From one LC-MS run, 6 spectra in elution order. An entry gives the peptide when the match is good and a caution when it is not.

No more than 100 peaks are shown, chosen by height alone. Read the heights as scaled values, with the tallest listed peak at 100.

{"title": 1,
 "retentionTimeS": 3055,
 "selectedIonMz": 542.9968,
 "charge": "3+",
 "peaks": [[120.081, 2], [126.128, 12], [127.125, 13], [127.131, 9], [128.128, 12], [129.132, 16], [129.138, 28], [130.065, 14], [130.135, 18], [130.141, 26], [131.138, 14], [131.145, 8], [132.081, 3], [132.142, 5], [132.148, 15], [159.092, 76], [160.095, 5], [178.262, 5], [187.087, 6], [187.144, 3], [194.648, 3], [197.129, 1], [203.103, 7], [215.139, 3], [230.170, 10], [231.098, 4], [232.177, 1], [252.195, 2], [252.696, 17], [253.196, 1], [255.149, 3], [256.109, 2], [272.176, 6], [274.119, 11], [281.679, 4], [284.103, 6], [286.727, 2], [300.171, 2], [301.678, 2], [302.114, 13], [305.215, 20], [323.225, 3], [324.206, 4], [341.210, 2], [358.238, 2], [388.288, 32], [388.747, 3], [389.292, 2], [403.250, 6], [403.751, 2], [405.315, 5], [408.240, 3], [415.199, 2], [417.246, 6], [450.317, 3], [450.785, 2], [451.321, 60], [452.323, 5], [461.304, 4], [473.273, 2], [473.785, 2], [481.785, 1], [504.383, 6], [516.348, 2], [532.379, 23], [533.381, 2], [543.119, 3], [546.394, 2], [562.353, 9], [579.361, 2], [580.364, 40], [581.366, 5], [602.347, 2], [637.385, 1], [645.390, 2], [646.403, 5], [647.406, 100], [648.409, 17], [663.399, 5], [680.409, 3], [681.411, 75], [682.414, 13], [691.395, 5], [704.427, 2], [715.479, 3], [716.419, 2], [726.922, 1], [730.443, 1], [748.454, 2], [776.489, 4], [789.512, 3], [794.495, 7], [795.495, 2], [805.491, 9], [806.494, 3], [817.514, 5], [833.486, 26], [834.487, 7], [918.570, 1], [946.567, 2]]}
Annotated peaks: y1 at 451.321 | y2 at 580.364 | y3 at 681.411 | y3^2 at 341.210 | y4 at 794.495 | b2 at 532.379 | b3 at 647.406 | b3^2 at 324.206 | b4 at 833.486 | b4^2 at 417.246 | b5 at 946.567 | b5^2 at 473.785 | y2-H2O at 562.353 | y2-H2O^2 at 281.679 | y3-H2O at 663.399 | y4-H2O at 776.489 | y4-H2O^2 at 388.747 | y5-H2O^2 at 481.785 | b4-H2O^2 at 408.240 | a1 at 405.315 | a2 at 504.383 | a4 at 805.491 | a5 at 918.570 | internal-LT-CO at 187.144 | internal-LT-H2O at 197.129 | internal-TE-CO at 203.103 | internal-LT at 215.139 | internal-TE at 231.098 | internal-WL-CO at 272.176 | internal-DW-CO at 274.119 | internal-WL at 300.171 | internal-DW at 302.114 | internal-DWL at 415.199 | immonium W at 159.092 | tag ion at 305.215 | tag reporter at 126.128 | tag reporter at 127.125 | tag reporter at 127.131 | tag reporter at 128.128 | tag reporter at 129.132 | tag reporter at 129.138 | tag reporter at 130.135 | tag reporter at 130.141 | tag reporter at 131.138 | tag reporter at 131.145 | tag reporter at 132.142 | tag reporter at 132.148 | immonium W+i at 160.095 | y1+i at 452.323 | b2+i at 533.381 | y2+i at 581.366 | b3+i at 648.409 | y3+i at 682.414 | y4+i at 795.495 | a4+i at 806.494 | b4+i at 834.487
Matches:
1. K(+304.21)VDWLTEK(+304.21) (probable, 85%)
Precursor mass error: +2.9 ppm
Order taken from the database: K1-V2

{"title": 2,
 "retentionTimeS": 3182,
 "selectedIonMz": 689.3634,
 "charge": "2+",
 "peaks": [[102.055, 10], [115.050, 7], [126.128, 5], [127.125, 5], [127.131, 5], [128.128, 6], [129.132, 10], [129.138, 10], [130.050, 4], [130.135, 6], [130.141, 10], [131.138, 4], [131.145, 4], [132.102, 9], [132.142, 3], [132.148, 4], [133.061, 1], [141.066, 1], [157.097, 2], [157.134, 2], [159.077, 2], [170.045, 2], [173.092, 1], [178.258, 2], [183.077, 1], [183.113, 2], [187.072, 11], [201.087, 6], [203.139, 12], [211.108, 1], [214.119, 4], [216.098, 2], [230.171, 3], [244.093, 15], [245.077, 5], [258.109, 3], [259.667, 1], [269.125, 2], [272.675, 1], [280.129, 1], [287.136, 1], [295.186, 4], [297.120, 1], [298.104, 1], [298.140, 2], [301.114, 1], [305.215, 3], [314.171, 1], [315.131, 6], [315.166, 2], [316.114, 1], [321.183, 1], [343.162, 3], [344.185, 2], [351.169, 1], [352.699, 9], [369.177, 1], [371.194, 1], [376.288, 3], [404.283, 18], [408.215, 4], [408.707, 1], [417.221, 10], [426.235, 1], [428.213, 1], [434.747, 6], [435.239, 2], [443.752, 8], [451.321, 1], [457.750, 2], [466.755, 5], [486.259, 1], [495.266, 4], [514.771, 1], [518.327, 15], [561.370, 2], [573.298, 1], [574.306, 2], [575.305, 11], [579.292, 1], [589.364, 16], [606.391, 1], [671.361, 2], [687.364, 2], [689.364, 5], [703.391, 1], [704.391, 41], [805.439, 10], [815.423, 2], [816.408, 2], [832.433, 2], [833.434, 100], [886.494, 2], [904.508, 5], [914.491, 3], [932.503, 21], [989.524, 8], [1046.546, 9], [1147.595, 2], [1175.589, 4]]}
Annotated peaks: y2 at 203.139 | b1 at 404.283 | b2 at 518.327 | b3 at 589.364 | b4 at 704.391 | b5 at 833.434 | b6 at 932.503 | b7 at 989.524 | b8 at 1046.546 | b9 at 1175.589 | y3-H2O at 314.171 | y4-H2O at 371.194 | y5-H2O at 428.213 | b4-NH3 at 687.364 | b5-H2O at 815.423 | b5-NH3 at 816.408 | b6-H2O at 914.491 | a1 at 376.288 | a3 at 561.370 | a5 at 805.439 | a6 at 904.508 | a9 at 1147.595 | prec^2 at 689.364 | internal-GG at 115.050 | internal-VG at 157.097 | internal-AD-CO at 159.077 | internal-EA-CO at 173.092 | internal-EA-H2O at 183.077 | internal-AD at 187.072 | internal-EA at 201.087 | internal-VGG at 214.119 | internal-GGE at 244.093 | internal-DE at 245.077 | internal-GEA at 258.109 | internal-ADE-H2O at 298.104 | internal-NAD at 301.114 | internal-GGEA at 315.131 | internal-ADE at 316.114 | internal-EVGG at 343.162 | immonium E at 102.055 | tag ion at 305.215 | tag reporter at 126.128 | tag reporter at 127.125 | tag reporter at 127.131 | tag reporter at 128.128 | tag reporter at 129.132 | tag reporter at 129.138 | tag reporter at 130.135 | tag reporter at 130.141 | tag reporter at 131.138 | tag reporter at 131.145 | tag reporter at 132.142 | tag reporter at 132.148
Matches:
1. (+304.21)-VNADEVGGEAL (confident, 99%)
Precursor mass error: +1.0 ppm
Order taken from the database: A10-L11

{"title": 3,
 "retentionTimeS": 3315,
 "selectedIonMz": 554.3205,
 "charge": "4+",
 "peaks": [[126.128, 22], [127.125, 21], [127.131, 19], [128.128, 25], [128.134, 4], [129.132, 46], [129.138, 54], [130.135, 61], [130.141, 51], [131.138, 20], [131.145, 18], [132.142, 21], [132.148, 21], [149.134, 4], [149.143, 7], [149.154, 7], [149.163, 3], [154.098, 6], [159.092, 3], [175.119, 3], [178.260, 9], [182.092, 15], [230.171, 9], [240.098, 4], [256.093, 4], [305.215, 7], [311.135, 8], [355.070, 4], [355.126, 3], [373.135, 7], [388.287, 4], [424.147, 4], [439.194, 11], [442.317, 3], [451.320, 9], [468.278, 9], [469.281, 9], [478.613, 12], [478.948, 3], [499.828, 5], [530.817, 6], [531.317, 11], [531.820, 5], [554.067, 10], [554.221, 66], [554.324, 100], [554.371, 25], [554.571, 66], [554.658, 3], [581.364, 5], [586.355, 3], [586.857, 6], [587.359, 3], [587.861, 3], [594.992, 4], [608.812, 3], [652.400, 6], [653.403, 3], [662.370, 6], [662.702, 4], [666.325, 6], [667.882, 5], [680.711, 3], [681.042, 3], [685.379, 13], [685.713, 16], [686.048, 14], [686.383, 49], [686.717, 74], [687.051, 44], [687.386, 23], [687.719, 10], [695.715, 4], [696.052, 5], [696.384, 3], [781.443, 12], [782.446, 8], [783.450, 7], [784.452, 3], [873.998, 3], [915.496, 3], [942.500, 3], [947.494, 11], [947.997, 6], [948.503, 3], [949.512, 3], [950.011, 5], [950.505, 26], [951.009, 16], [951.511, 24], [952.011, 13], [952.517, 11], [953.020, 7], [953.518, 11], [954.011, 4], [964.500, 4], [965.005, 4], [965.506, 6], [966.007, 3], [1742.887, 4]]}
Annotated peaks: y1 at 451.320 | y2^2 at 442.317 | y3^2 at 499.828 | y7^2 at 667.882 | y8^3 at 478.613 | y11^2 at 873.998 | b1 at 468.278 | b2 at 581.364 | b3 at 652.400 | b4 at 781.443 | prec^4 at 554.324 | tag ion at 305.215 | tag reporter at 126.128 | tag reporter at 127.125 | tag reporter at 127.131 | tag reporter at 128.128 | tag reporter at 128.134 | tag reporter at 129.132 | tag reporter at 129.138 | tag reporter at 130.135 | tag reporter at 130.141 | tag reporter at 131.138 | tag reporter at 131.145 | tag reporter at 132.142 | tag reporter at 132.148 | y8^3+i at 478.948 | prec^4+i at 554.571 | b3+i at 653.403 | b4+i at 782.446 | b4+2i at 783.450 | b4+3i at 784.452
Matches:
1. (+304.21)-YLAEVAAGDDK(+304.21)K(+304.21) plus a sodium ion in place of a proton (+21.982 Da), site not determined (possible, 40%)

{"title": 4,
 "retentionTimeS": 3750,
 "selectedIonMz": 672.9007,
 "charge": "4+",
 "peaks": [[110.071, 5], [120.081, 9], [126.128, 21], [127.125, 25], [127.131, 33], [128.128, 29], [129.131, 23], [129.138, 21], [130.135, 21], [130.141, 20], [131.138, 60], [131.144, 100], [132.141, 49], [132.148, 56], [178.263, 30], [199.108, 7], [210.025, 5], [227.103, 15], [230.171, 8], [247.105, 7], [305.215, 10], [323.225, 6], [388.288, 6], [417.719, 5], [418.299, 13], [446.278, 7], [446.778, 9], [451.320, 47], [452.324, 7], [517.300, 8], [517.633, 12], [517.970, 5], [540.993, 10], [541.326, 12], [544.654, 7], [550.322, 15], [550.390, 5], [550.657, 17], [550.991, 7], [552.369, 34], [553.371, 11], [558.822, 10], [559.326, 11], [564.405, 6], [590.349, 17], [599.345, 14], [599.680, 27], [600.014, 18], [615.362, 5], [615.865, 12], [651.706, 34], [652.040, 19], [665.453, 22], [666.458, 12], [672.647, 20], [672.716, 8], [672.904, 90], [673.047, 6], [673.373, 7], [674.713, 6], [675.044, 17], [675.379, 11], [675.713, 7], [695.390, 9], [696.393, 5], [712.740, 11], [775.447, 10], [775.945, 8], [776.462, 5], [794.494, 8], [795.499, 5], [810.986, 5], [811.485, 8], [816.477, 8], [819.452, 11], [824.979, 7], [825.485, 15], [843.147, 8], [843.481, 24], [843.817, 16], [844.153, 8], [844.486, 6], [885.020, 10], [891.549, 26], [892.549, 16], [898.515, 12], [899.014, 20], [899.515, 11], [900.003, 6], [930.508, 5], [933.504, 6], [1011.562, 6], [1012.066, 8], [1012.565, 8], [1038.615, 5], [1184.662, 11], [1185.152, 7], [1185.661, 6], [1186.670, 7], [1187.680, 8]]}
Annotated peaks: y1 at 451.320 | y2 at 552.369 | y3 at 665.453 | y4 at 794.494 | y5 at 891.549 | y5^2 at 446.278 | y6 at 1038.615 | b4^2 at 417.719 | b5 at 933.504 | b8^2 at 775.447 | b8^3 at 517.300 | b9^2 at 824.979 | b9^3 at 550.322 | b10^2 at 898.515 | b10^3 at 599.345 | b12^2 at 1011.562 | b12^3 at 674.713 | immonium F at 120.081 | tag ion at 305.215 | tag reporter at 126.128 | tag reporter at 127.125 | tag reporter at 127.131 | tag reporter at 128.128 | tag reporter at 129.131 | tag reporter at 129.138 | tag reporter at 130.135 | tag reporter at 130.141 | tag reporter at 131.138 | tag reporter at 131.144 | tag reporter at 132.141 | tag reporter at 132.148 | y5^2+i at 446.778 | y1+i at 452.324 | b8^3+i at 517.633 | b8^3+2i at 517.970 | b9^3+i at 550.657 | b9^3+2i at 550.991 | y2+i at 553.371 | b10^3+i at 599.680 | b10^3+2i at 600.014 | y3+i at 666.458 | b12^3+i at 675.044 | b12^3+2i at 675.379 | b12^3+3i at 675.713 | b8^2+i at 775.945 | y4+i at 795.499 | b9^2+i at 825.485 | y5+i at 892.549 | b10^2+i at 899.014 | b10^2+2i at 899.515 | b12^2+i at 1012.066 | b12^2+2i at 1012.565
Matches:
1. (+304.21)-RDEEVPK(+304.21)SVFPELTK(+304.21) selected as M+2 (confident, 99%)
Organism: Mus musculus
Order taken from the database: R1-E4, P6-S8

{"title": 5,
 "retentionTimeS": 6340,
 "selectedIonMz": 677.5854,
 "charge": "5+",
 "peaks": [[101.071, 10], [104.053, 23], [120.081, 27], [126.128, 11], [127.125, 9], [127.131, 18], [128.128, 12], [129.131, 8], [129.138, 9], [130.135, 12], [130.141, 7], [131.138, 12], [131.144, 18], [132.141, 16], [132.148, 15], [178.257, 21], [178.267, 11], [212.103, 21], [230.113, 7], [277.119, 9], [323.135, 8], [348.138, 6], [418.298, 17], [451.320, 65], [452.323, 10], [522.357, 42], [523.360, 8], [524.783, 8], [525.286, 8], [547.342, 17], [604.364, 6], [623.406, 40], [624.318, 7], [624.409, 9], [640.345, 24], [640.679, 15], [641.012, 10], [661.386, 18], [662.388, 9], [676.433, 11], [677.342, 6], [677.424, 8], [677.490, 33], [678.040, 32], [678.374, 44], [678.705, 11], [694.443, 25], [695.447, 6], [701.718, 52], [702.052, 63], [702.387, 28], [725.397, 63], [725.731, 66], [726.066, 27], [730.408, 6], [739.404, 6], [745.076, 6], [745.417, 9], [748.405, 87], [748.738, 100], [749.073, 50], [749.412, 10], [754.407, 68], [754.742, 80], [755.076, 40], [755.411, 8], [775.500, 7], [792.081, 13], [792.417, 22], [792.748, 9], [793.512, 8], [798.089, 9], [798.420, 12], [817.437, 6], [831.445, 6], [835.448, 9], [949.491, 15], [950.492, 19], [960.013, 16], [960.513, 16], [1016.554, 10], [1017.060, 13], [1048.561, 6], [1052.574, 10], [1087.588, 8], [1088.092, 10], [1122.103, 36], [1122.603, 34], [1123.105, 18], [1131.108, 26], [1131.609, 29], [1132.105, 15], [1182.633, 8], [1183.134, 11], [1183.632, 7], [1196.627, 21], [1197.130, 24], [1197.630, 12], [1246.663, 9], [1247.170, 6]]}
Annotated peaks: y1 at 451.320 | y2 at 522.357 | y3 at 623.406 | y4 at 694.443 | y5 at 793.512 | b13^2 at 960.013 | b13^3 at 640.345 | b14^2 at 1016.554 | b15^3 at 701.718 | b16^2 at 1087.588 | b16^3 at 725.397 | b17^2 at 1131.108 | b17^3 at 754.407 | b18^2 at 1196.627 | b18^3 at 798.089 | y4-H2O at 676.433 | y5-H2O at 775.500 | b17-H2O^2 at 1122.103 | internal-TQ-H2O at 212.103 | internal-TQ at 230.113 | immonium Q at 101.071 | immonium M at 104.053 | tag reporter at 126.128 | tag reporter at 127.125 | tag reporter at 127.131 | tag reporter at 128.128 | tag reporter at 129.131 | tag reporter at 129.138 | tag reporter at 130.135 | tag reporter at 130.141 | tag reporter at 131.138 | tag reporter at 131.144 | tag reporter at 132.141 | tag reporter at 132.148 | y1+i at 452.323 | y2+i at 523.360 | y3+i at 624.409 | b13^3+i at 640.679 | b13^3+2i at 641.012 | y4+i at 695.447 | b15^3+i at 702.052 | b15^3+2i at 702.387 | b16^3+i at 725.731 | b16^3+2i at 726.066 | b17^3+i at 754.742 | b17^3+2i at 755.076 | b17^3+3i at 755.411 | b18^3+i at 798.420 | b13^2+i at 960.513 | b14^2+i at 1017.060 | b16^2+i at 1088.092 | b17-H2O^2+i at 1122.603 | b17-H2O^2+2i at 1123.105 | b17^2+i at 1131.609 | b17^2+2i at 1132.105 | b18^2+i at 1197.130 | b18^2+2i at 1197.630
Matches:
1. (+304.21)-RITQETIRQETEEIAASMVVVATAK(+304.21) selected as M+1 (confident, 98%)
Organism: Mus musculus
Order taken from the database: R1-E13

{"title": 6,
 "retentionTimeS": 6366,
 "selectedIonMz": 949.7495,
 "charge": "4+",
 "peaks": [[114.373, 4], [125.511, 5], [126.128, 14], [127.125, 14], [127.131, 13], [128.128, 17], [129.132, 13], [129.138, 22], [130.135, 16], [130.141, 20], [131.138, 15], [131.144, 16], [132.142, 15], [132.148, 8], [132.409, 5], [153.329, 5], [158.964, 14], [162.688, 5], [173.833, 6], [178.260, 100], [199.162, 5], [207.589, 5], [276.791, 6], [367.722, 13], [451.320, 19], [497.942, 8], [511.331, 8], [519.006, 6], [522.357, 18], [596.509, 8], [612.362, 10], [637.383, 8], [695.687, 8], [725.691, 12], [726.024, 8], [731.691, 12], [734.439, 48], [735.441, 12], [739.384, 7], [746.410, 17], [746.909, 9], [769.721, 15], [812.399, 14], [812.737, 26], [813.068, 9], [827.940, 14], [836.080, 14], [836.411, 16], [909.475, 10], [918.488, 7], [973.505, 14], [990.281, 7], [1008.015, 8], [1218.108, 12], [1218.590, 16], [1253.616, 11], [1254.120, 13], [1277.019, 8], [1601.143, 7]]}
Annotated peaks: y1 at 451.320 | y2 at 522.357 | y3 at 637.383 | y4 at 734.439 | y4^2 at 367.722 | b5^2 at 612.362 | b7^2 at 746.410 | b7^3 at 497.942 | b8^2 at 827.940 | b9^2 at 909.475 | b10^2 at 973.505 | b12^3 at 731.691 | b14^2 at 1218.108 | b14^3 at 812.399 | b15^2 at 1253.616 | b15^3 at 836.080 | y6-NH3 at 918.488 | b11-H2O^2 at 1008.015 | tag reporter at 126.128 | tag reporter at 127.125 | tag reporter at 127.131 | tag reporter at 128.128 | tag reporter at 129.132 | tag reporter at 129.138 | tag reporter at 130.135 | tag reporter at 130.141 | tag reporter at 131.138 | tag reporter at 131.144 | tag reporter at 132.142 | tag reporter at 132.148 | y4+i at 735.441 | b7^2+i at 746.909 | b14^3+i at 812.737 | b14^3+2i at 813.068 | b15^3+i at 836.411 | b15^2+i at 1254.120
Matches:
1. (+304.21)-ELEK(+304.21)DMHYYQSC(+57.02)LEAILQNSPDAK(+304.21) selected as M+1 (confident, 98%)
Organism: Mus musculus
Order taken from the database: E1-D5, M6-H7, S11-C12, L13-E14, I16-S20

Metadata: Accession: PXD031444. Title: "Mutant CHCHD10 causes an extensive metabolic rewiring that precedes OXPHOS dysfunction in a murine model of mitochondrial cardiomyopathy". The sample was taken from Mus musculus. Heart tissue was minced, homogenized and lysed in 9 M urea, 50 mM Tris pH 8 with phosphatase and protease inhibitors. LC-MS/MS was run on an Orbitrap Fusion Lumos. Conditions of this sample: material: heart. The peptides come from proteins digested with trypsin. Acquired on Orbitrap Fusion Lumos with HCD.